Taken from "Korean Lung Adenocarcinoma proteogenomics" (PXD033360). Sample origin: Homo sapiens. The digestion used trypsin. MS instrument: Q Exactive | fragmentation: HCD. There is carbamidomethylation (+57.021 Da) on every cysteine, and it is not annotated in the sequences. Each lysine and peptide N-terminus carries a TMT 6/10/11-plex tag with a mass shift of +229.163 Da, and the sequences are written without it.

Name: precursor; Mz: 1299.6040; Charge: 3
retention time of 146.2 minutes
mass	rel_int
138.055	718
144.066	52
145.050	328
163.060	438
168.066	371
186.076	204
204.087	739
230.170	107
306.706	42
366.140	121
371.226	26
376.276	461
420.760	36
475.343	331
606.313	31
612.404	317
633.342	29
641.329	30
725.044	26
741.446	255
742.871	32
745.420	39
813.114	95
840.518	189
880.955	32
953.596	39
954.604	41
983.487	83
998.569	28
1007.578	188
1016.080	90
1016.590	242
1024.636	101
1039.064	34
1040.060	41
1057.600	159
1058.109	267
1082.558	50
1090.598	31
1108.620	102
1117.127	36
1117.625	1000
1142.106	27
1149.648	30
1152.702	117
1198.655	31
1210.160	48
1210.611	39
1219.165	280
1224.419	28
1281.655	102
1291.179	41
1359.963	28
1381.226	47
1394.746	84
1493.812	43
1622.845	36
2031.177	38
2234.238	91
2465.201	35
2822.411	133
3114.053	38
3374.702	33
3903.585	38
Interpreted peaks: [(376.276, "y_1 +K"), (475.343, "y_2 +V"), (612.404, "y_3 +H"), (306.706, "y_3 2+"), (741.446, "y_4 +E"), (371.226, "y_4 2+"), (840.518, "y_5 +V"), (420.760, "y_5 2+"), (953.596, "y_6 +L"), (1024.636, "y_7 +A"), (1152.702, "y_8 +Q"), (633.342, "b_4"), (138.055, "HexNAc fragment oxonium"), (144.066, "HexNAc fragment oxonium"), (168.066, "HexNAc-2H2O oxonium"), (186.076, "HexNAc-H2O oxonium"), (204.087, "HexNAc oxonium"), (366.140, "HexHexNAc oxonium"), (745.420, "Y1 3+"), (813.114, "Y2 3+"), (1016.080, "Y0 2+"), (1117.625, "Y1 2+"), (1219.165, "Y2 2+"), (1381.226, "Y4 2+"), (2031.177, "Y0"), (2234.238, "Y1"), (230.170, "intact tag"), (954.604, "y_6 13C"), (1016.590, "Y0 2+ 13C")]
Best candidate: TN(HexNAc2Hex9)STFVQALVEHVK via the M+1 peak
Certainty: high
Mods: an N-glycan of composition HexNAc2Hex9 on N2
Elemental formula: C156[13C]8H269N23[15N]2O81
Monoisotopic mass: 3894.7908 Da
Bonds covered: 9 of 13
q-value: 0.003
Protein's organism: Homo sapiens
Measured neutral mass: 3895.790 Da (M+1 peak)